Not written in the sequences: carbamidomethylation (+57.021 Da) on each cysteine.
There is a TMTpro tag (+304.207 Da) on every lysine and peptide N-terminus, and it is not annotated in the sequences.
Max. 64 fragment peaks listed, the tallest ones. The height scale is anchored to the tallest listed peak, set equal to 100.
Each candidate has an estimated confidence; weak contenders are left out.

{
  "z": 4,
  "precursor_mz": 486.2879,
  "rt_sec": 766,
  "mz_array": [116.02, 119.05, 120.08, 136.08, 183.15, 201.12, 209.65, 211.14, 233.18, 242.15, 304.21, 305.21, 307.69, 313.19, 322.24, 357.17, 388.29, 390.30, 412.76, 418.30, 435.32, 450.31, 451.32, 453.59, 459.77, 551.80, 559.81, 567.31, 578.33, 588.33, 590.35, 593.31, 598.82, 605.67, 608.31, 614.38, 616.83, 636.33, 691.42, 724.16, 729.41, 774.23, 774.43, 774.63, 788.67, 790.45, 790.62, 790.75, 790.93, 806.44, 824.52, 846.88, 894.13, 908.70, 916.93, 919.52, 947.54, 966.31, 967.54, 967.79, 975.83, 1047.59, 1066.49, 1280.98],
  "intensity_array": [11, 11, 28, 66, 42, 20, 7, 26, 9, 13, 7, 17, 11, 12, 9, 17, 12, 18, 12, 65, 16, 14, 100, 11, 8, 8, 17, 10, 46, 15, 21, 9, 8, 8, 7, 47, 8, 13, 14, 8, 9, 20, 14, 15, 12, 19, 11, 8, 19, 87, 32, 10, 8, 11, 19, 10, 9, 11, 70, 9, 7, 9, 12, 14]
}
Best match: ICLDLQAPLYK
Probability correct: 0.99
Modified residues: only the fixed ones | Mass error: -1.5 ppm | Intensity explained: 52% | Backbone bonds with an ion: 9 of 10 | Protein's organism: Homo sapiens | Precursor neutral mass: 1941.122 Da
Ions assigned:
- imm(Y), 136.08
- PL-CO internal, 183.15
- PL internal, 211.14
- LQ internal, 242.15
- intact tag, 305.21
- y(2)(2+), 307.69
- LQA internal, 313.19
- DLQ internal, 357.17
- a(1), 390.30
- y(4)(2+), 412.76
- b(1), 418.30
- y(1), 451.32
- b(2), 578.33
- y(2), 614.38
- b(3), 691.42
- b(4), 806.44
- y(4), 824.52
- b(5), 919.52
- b(6), 1047.59

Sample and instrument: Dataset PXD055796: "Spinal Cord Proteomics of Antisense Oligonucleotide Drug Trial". Origin (species): Homo sapiens. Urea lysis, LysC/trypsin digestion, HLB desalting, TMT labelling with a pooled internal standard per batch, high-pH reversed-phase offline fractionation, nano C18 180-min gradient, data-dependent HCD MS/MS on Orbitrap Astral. Sample conditions: run type: fraction series; material: spinal cord tissue; extract: high-pH reversed-phase peptide fraction; fraction: 24. Protease: trypsin. Peptides were fragmented with HCD and the spectra were recorded on Orbitrap Astral.